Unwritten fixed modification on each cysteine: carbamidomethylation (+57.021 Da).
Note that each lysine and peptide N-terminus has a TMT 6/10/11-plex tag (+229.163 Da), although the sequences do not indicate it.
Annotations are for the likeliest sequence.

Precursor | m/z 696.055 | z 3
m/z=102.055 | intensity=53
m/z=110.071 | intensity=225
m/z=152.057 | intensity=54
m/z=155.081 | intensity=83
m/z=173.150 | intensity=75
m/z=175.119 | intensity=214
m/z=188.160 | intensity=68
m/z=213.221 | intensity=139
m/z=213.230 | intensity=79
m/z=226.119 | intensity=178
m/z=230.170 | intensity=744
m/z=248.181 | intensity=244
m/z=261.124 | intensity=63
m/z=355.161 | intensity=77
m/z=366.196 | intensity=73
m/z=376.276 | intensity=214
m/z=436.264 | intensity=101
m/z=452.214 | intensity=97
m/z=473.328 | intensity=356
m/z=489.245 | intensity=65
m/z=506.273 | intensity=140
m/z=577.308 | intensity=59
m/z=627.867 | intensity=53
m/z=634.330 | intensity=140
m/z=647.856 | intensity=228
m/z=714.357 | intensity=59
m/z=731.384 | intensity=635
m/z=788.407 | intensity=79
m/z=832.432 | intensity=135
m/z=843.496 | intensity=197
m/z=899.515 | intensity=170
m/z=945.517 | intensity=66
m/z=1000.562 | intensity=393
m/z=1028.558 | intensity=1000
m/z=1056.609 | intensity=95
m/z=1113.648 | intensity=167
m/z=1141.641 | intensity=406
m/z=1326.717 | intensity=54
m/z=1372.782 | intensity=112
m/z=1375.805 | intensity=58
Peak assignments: [(175.12, "y(1)"), (506.27, "y(4)"), (577.31, "y(5)"), (634.33, "y(6)"), (731.38, "y(7)"), (366.20, "y(7)²⁺"), (832.43, "y(8)"), (945.52, "y(9)"), (899.52, "b(6)"), (1028.56, "b(7)"), (1141.64, "b(8)"), (627.87, "b(9)²⁺"), (489.25, "y(4)-NH3"), (714.36, "y(7)-NH3"), (1000.56, "a(7)"), (1113.65, "a(8)"), (155.08, "internal-PG"), (226.12, "internal-PGA"), (261.12, "internal-PY"), (102.06, "immonium E"), (230.17, "cleaved tag")]
First choice: RPVTSEELLTPGAPYAR
ID confidence: 0.99
Mods: only the fixed ones
Intensity explained: 66%
Cleavages seen: 9 of 16
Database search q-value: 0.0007
Protein: DEP domain-containing mTOR-interacting protein (DEPTOR, Q8TB45)
Location: 312-328
Taxon: Homo sapiens
Order not fixed by the main ion series: R1-E6, P14-A16

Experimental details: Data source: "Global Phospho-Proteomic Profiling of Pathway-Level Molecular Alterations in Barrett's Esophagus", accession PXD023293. Sample origin: Homo sapiens. The sample: material: esophageal biopsy; multiplexed: Barrett's esophagus, paired adjacent normal and non-Barrett's control biopsies. Digestion enzyme: trypsin. Measurements were performed with Q Exactive HF-X as the instrument. The peak lists were processed by MaxQuant, which moves fragments of known charge to their 1+ m/z.